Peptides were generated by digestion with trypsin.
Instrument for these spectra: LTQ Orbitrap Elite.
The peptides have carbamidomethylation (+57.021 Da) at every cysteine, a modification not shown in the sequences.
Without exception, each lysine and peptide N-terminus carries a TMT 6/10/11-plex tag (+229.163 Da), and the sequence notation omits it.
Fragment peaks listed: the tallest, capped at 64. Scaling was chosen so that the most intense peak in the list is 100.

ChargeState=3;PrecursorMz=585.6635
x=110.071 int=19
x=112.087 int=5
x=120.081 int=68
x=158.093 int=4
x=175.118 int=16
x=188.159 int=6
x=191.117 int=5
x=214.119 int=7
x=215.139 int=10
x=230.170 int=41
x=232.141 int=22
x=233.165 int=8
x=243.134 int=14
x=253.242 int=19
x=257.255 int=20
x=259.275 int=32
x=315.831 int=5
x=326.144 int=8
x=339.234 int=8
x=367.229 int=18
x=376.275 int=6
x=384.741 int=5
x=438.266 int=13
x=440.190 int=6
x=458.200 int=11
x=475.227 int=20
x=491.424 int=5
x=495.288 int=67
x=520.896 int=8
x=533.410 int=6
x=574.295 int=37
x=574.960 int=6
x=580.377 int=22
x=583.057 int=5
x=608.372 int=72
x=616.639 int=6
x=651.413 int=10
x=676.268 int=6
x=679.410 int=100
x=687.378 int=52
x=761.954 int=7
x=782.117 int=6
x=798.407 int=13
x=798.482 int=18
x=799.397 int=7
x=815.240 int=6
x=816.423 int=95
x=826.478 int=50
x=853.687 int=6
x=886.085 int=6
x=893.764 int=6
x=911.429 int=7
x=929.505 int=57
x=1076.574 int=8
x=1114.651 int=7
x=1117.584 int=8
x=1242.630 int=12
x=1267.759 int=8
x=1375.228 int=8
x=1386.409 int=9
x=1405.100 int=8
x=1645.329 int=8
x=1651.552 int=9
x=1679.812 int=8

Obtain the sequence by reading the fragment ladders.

Precursor: m/z 585.6635; charge: 3+; neutral mass: 1753.969 Da.

Reading from the C-terminal end, the y series starts at water plus a proton (19.018):
y1 175.118: +156.100 = R
y2 232.141: +57.023 = G
y4 475.227: +243.086 = possibly D + Q, or E + N, or G + W
y5 574.295: +99.068 = V
y6 687.378: +113.083 = L/I
y7 816.423: +129.045 = E
y8 929.505: +113.082 = L/I
y9 1076.574: +147.069 = F
Gap from the last y ion to MH+: 678.40 = a gap, not read here

We read the b series from the N-terminus, starting from a proton (1.007):
b1 367.229: +366.222 = H with the terminal +229.16
b2 438.266: +71.037 = A
b3 495.288: +57.022 = G
b4 608.372: +113.084 = L/I
b5 679.410: +71.038 = A
b6 826.478: +147.068 = F

Result: HAGLAFLELV[243.086 Da]GR, incomplete where a mass is shown. Leu and Ile weigh the same, so both are written L.

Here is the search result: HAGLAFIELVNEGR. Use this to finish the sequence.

243.086 Da is NE, whose residues add up to 243.086.
Its calculated mass is 1753.968 Da, and the precursor gives 1753.969.

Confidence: 99%
Peak labels: imm. H at 110.071, imm. R-17 at 112.087, imm. F at 120.081, y1-17 at 158.093, y1 at 175.118, int VN at 214.119, int IE-28 at 215.139, tag ion at 230.170, y2 at 232.141, int IE at 243.134, a1 at 339.234, b1 at 367.229, b2 at 438.266, y4-17 at 458.200, y4 at 475.227, b3 at 495.288, y5 at 574.295, a4 at 580.377, b4 at 608.372, a5 at 651.413, b5 at 679.410, y6 at 687.378, y7-18 at 798.407, a6 at 798.482, y7-17 at 799.397, y7 at 816.423, b6 at 826.478, y8 at 929.505, y9 at 1076.574